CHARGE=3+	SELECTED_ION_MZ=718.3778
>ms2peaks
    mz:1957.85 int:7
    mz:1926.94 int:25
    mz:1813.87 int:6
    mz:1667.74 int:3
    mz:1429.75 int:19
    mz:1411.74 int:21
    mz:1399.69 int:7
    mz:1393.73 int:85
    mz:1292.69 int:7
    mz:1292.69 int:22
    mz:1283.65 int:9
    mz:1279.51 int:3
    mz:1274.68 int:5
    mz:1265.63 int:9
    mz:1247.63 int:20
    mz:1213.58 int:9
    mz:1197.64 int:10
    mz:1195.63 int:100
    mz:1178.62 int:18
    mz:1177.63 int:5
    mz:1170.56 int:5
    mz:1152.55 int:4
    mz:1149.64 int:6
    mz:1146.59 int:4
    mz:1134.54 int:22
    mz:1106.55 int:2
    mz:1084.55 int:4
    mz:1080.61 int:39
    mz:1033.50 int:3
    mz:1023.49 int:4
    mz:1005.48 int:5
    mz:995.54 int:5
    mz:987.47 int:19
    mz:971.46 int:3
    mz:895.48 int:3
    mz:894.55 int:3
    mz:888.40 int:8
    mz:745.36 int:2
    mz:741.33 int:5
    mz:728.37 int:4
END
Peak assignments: {"728.37": "y6", "971.46": "y8 +NE", "1084.55": "y9 +L", "1213.58": "y10 +E", "1399.69": "y12 +SV", "1813.87": "y16", "1926.94": "y17 +I"}
Ranked matches:
1) IIIGEVESVELNEPFAHEK (probable)
PTMs: none
Elemental formula: C97H153N23O32
Share of listed intensity explained: 11%
Protein match: Aldehyde-alcohol dehydrogenase (adhE, Q18D77)
Position in protein: 334-352

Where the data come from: organism=Clostridioides difficile 630. Sample details: strain: 630; method: 15N metabolic labelling; ZIC-HILIC fractionation; nanoLC FT-ICR MS/MS. Digested with trypsin.